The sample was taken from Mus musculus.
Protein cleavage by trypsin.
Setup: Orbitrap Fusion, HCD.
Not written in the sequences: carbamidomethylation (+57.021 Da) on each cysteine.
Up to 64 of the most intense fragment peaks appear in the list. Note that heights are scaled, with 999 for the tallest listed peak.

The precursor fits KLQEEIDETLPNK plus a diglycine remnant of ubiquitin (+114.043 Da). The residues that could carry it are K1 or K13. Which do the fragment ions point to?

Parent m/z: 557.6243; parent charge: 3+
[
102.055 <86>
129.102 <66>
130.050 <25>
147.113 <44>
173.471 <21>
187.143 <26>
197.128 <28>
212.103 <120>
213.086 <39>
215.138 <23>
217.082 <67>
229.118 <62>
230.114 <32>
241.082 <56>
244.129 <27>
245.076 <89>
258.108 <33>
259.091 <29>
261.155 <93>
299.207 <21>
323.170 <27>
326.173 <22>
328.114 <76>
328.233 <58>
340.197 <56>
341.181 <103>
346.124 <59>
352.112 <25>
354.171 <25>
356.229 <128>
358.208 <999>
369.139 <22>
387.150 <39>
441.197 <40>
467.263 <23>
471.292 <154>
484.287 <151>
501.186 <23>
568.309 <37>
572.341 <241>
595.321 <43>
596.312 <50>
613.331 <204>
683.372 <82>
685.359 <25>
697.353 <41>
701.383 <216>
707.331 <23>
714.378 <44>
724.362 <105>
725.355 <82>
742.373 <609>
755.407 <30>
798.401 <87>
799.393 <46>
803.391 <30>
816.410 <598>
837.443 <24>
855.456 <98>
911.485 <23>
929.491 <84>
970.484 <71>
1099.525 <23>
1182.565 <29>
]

Ion evidence (y3 at 358.208, b5 at 742.373 and y7 at 816.410) fits K1, not K13. K1 is the site: K[+114.0429]LQEEIDETLPNK.

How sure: firm
Explained peaks: 358.208 -> y3, 742.373 -> b5, 816.410 -> y7, 572.341 -> y5, 701.383 -> y6, 613.331 -> b4, 471.292 -> y4, 484.287 -> b3, 356.229 -> b2, 212.103 -> internal PN, 724.362 -> b5-H2O, 341.181 -> y3-NH3, 855.456 -> b6, 261.155 -> y2, 245.076 -> internal DE, 798.401 -> y7-H2O, 102.055 -> E immonium, 929.491 -> y8, 683.372 -> y6-H2O, 328.114 -> internal DET-H2O, 970.484 -> b7, 217.082 -> internal DE-CO, 129.102 -> y1-H2O, 229.118 -> internal ID, 346.124 -> internal DET, 328.233 -> a2, 340.197 -> y3-H2O, 241.082 -> internal EE-H2O, 147.113 -> y1, 714.378 -> a5, 595.321 -> b4-H2O, 697.353 -> b11-NH3++, 387.150 -> internal QEE, 258.108 -> internal QE, 230.114 -> internal QE-CO, 1182.565 -> b9-H2O, 259.091 -> internal EE, 197.128 -> internal TL-H2O, 244.129 -> y2-NH3, 187.143 -> internal TL-CO, 837.443 -> b6-H2O, 1099.525 -> b8, 467.263 -> b3-NH3, 911.485 -> y8-H2O, 215.138 -> internal TL, 369.139 -> internal QEE-H2O